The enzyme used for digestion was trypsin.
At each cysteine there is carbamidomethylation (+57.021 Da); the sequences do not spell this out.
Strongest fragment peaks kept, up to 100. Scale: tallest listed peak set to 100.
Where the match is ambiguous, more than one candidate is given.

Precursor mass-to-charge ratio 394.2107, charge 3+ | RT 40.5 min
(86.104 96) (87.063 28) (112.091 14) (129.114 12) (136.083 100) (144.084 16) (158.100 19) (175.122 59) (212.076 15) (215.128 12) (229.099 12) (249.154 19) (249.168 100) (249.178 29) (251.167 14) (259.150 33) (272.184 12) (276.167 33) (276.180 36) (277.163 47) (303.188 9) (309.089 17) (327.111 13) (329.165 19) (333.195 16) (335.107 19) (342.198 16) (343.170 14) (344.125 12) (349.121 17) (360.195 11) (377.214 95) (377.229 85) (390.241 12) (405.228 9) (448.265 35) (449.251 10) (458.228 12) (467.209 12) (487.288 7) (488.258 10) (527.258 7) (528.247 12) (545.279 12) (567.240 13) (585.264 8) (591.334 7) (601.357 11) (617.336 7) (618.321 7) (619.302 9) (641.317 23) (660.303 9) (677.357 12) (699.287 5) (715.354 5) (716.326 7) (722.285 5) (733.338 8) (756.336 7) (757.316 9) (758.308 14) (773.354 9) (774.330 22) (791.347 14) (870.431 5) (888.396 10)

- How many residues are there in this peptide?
  It contains 10 residues.

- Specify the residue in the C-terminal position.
  Arginine, R.

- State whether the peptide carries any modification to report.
  No, there is none to report.

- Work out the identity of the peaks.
  129.114 Imm-R, 175.122 y1, 276.167 y2, 377.214 y3, 390.241 b3, 619.302 b5, 715.354 b6-H2O, 716.326 b6-NH3, 733.338 b6, 773.354 y7-H2O, 774.330 y7-NH3, 888.396 b8-NH3

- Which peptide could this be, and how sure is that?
  1. IYLDNNATTR, probability 98%